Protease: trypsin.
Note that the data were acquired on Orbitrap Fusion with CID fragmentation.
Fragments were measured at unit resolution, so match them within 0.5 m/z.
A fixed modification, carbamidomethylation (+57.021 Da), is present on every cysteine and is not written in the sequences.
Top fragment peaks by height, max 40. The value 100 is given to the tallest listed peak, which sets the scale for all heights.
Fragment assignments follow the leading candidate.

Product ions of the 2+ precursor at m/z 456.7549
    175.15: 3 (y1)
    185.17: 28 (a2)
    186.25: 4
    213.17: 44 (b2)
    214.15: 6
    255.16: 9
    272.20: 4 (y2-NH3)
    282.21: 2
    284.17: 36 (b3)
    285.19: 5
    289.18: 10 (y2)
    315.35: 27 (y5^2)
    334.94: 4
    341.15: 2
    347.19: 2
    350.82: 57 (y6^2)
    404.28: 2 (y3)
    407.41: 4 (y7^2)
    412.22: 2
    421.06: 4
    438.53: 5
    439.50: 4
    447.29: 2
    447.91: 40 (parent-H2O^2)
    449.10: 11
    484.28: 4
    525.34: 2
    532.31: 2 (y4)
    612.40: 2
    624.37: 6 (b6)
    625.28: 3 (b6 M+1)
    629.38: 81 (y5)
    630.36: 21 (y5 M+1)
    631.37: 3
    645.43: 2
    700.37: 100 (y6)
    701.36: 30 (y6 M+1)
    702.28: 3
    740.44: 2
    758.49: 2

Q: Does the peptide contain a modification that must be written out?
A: Nope.

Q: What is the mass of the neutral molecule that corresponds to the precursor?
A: The m/z less the proton mass (1.00728), all multiplied by 2, is 911.495 Da.

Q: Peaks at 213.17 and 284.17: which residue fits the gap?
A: The residue mass of alanine (A) is 71.04, which matches the gap of 71.00.

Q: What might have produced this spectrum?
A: VIAPQDNR, probability 99%

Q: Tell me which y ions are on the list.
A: y1, y2, y3, y4, y5, y6 and y7.

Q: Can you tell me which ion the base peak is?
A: The ion y6 accounts for m/z 700.37: the last 6 residues (APQDNR), charge 1+.

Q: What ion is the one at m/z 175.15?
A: m/z 175.15 corresponds to y1, i.e. the last residue (R), charge 1+.